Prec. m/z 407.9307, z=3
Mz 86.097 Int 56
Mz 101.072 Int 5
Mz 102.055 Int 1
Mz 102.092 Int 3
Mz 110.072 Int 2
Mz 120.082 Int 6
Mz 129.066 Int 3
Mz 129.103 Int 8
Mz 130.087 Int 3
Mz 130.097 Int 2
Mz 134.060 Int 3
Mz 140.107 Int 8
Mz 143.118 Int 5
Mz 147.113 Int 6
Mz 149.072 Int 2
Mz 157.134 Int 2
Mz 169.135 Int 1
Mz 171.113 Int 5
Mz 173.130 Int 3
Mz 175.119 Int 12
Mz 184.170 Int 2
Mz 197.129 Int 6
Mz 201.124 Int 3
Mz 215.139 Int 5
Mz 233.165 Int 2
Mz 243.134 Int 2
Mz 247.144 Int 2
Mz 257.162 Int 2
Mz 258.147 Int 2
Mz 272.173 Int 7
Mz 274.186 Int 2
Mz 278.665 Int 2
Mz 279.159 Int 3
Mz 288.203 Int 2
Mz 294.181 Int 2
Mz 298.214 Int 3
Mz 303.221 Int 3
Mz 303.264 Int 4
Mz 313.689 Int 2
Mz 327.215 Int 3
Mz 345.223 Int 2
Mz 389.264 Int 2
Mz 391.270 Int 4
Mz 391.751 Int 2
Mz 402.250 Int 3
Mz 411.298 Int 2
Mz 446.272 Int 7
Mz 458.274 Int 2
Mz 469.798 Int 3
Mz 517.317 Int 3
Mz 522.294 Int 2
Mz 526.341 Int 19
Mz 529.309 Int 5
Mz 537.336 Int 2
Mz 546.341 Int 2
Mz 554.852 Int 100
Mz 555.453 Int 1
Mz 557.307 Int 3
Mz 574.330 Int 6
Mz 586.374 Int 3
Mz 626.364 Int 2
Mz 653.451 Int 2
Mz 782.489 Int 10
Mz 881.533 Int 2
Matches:
1. LGLRPVK[Propionyl]QVR | 85%
Molecular formula: C55H100N18O13 | Bonds covered: 8 of 9 | Protein: Large ribosomal subunit protein mL53 (MRPL53, Q96EL3) | Protein positions: 8-17 | Organism: Homo sapiens
Explained peaks:
mz,ion
86.10,imm(L/I)
101.07,imm(Q)
143.12,a2
169.14,PV-28 internal
171.11,b2
175.12,y1
197.13,PV internal
257.16,y2-17
274.19,y2
327.22,GLR internal
391.75,y6^2
402.25,y3
469.80,y7^2
526.34,y8^2
546.34,y9-17^2
554.85,y9^2
586.37,y4
782.49,y6

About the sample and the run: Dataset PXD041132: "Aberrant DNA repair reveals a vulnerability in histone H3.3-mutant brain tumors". Organism of origin: Homo sapiens. Conditions of this sample: strain: U2OS; material: cells (histone gel bands from total extract). The peptides result from digestion with trypsin. Fragmentation by HCD; spectra measured on Q Exactive HF.